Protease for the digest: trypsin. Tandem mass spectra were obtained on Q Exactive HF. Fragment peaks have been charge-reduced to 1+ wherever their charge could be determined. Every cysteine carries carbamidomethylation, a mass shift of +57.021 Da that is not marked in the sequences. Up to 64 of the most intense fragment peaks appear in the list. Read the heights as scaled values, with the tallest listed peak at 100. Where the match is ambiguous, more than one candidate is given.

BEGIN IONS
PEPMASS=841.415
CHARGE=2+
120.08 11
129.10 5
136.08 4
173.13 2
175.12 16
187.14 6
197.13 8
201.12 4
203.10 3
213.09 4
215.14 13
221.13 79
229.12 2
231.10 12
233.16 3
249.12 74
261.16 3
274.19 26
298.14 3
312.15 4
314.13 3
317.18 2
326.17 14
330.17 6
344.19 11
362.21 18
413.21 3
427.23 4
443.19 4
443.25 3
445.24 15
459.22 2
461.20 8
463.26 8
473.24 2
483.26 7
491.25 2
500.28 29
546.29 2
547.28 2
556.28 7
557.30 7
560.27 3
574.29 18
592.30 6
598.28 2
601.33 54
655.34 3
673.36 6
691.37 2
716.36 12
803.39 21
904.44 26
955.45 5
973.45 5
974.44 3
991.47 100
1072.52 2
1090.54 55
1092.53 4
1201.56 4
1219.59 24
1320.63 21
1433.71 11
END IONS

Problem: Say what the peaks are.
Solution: 175.12 (y1) | 274.19 (y2) | 500.28 (y4) | 601.33 (y5) | 716.36 (y6) | 803.39 (y7) | 904.44 (y8) | 991.47 (y9) | 1090.54 (y10) | 1219.59 (y11) | 1320.63 (y12) | 1433.71 (y13) | 249.12 (b2) | 362.21 (b3) | 463.26 (b4) | 592.30 (b5) | 691.37 (b6) | 483.26 (y4-17) | 973.45 (y9-18) | 974.44 (y9-17) | 1201.56 (y11-18) | 445.24 (b4-18) | 574.29 (b5-18) | 673.36 (b6-18) | 221.13 (a2) | 187.14 (int. LT-28) | 197.13 (int. LT-18) | 201.12 (int. EV-28) | 203.10 (int. TE-28) | 213.09 (int. TE-18) | 215.14 (int. LT) | 229.12 (int. EV) | 231.10 (int. TE) | 233.16 (int. FL-28) | 261.16 (int. FL) | 312.15 (int. TEV-18) | 314.13 (int. DTP) | 326.17 (int. PEV) | 330.17 (int. TEV) | 443.25 (int. LTEV) | 491.25 (int. FLTE) | 120.08 (imm(F))

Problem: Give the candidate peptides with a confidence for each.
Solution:
- TFLTEVSTSDTPEVR: 99%

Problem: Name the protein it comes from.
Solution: XPG N-terminal domain-containing protein (VDGE_01360, A0A444RUZ8), residues 656 to 670; number of other genes with the same peptide: 1.